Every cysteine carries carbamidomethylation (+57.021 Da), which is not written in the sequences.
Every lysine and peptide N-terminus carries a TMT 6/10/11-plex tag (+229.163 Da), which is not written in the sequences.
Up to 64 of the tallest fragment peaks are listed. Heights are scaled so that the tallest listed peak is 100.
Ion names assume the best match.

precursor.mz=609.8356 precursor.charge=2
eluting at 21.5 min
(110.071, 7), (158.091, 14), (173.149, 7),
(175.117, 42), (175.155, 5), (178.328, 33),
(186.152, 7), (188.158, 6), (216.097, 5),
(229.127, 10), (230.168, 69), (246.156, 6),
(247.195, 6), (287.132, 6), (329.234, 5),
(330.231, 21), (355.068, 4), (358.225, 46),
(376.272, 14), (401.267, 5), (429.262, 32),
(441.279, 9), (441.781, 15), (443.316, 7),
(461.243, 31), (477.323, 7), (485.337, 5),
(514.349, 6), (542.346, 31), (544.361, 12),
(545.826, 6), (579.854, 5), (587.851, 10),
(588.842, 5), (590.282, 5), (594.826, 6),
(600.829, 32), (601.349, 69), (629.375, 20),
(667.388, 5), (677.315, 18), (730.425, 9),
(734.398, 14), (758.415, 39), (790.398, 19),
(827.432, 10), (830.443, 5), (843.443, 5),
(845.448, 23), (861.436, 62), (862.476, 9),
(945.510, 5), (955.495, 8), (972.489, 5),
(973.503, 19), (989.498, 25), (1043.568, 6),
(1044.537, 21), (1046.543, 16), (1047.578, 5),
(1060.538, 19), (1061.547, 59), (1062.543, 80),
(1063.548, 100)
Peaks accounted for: 175.117 y1 +R; 246.156 y2 +A; 461.243 y4 +SQ; 590.282 y5 +E; 677.315 y6 +S; 790.398 y7 +L; 861.436 y8 +A; 358.225 b1 +Q; 429.262 b2 +A; 542.346 b3 +L; 629.375 b4 +S; 758.415 b5 +E; 845.448 b6 +S; 973.503 b7 +Q; 1044.537 b8 +A; 158.091 y1-NH3; 229.127 y2-NH3; 287.132 y5-NH3++; 827.432 b6-H2O; 955.495 b7-H2O; 330.231 a1; 401.267 a2; 514.349 a3; 730.425 a5; 945.510 a7; 600.829 precursor-H2O++; 216.097 int. SQ; 230.168 intact tag
Putative peptide: QALSESQAR [99%]
Precursor error: -0.0 ppm
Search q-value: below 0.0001
Protein's organism: Homo sapiens

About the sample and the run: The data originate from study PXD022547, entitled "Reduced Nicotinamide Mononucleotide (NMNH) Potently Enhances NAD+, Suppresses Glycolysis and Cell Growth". Organism: Homo sapiens. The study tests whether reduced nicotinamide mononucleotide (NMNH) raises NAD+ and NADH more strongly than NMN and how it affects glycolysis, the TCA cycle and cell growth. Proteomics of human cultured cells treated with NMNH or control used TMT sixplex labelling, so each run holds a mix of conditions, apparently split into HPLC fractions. Proteins were digested with trypsin. Which instrument and fragmentation? Orbitrap Fusion Lumos and HCD.